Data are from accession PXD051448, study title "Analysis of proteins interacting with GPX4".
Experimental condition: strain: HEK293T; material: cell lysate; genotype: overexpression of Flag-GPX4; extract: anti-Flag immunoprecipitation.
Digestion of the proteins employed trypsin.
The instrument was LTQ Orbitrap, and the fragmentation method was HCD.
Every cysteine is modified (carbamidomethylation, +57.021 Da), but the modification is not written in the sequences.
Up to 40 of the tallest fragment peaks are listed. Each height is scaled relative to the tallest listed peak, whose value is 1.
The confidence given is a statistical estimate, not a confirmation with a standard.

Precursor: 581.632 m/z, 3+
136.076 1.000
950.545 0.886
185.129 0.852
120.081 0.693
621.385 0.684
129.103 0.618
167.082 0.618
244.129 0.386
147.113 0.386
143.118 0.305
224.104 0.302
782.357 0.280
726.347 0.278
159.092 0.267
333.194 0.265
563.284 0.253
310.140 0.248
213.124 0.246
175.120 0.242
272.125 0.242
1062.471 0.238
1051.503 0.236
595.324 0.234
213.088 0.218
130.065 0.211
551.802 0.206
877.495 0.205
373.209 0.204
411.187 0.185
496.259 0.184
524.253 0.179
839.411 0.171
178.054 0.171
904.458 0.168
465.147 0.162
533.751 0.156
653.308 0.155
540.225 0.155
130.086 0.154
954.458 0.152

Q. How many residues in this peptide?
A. Residues: 14.

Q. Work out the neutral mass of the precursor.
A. 1741.874 Da, which is the difference m/z − 1.00728 multiplied by 3.

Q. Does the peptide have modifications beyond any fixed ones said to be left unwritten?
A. None.

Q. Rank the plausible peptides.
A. VKGFYPPDIYTEWK
Estimated confidence: 99%

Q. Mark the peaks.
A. [(136.076, "Imm-Y"), (120.081, "Imm-F"), (129.103, "y1-H2O"), (147.113, "y1"), (726.347, "y5"), (159.092, "Imm-W"), (333.194, "y2"), (563.284, "y4"), (310.140, "PPD internal"), (1051.503, "y8"), (595.324, "b5"), (496.259, "KGFY internal"), (904.458, "b8"), (130.086, "y1-NH3"), (954.458, "y7")]

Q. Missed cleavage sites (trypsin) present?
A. 1 altogether: after K2.

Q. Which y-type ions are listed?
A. y1, y2, y4, y5, y7 and y8.